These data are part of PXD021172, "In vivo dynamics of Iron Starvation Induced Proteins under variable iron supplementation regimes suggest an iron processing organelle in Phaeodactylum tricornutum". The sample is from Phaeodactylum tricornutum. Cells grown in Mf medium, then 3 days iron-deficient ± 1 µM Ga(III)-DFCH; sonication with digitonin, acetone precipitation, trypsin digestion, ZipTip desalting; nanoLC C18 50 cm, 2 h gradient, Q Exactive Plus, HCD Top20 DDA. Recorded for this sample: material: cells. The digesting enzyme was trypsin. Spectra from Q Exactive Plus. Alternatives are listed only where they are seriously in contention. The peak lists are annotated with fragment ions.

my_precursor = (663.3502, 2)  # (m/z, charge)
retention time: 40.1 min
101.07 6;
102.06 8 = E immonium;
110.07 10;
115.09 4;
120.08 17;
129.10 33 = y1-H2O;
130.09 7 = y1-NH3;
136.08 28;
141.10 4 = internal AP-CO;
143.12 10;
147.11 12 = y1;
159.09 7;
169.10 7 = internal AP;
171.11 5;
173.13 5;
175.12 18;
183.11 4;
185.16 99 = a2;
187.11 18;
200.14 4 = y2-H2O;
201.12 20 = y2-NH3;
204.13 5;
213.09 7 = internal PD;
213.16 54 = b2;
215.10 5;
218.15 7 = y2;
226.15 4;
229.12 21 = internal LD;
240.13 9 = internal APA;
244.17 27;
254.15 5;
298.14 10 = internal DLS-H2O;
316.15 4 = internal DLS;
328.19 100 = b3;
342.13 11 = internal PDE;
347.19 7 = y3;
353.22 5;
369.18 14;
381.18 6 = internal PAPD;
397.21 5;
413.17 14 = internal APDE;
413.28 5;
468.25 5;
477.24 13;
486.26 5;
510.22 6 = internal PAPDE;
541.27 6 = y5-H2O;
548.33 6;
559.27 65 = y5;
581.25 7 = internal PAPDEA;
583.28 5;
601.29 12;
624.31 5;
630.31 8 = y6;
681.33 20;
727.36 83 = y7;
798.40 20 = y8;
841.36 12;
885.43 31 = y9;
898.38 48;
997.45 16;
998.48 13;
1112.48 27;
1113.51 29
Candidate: VLDLSAPAPDEAK (confidence 0.99)
Formula: C58H96N14O21
Intensity explained: 61%
Protein match: Uncharacterized protein (PTTT1_LOCUS11125, A0A8J9S2C5)
Taxon: Phaeodactylum tricornutum
Order not fixed by the main ion series: V1-L2, P9-D10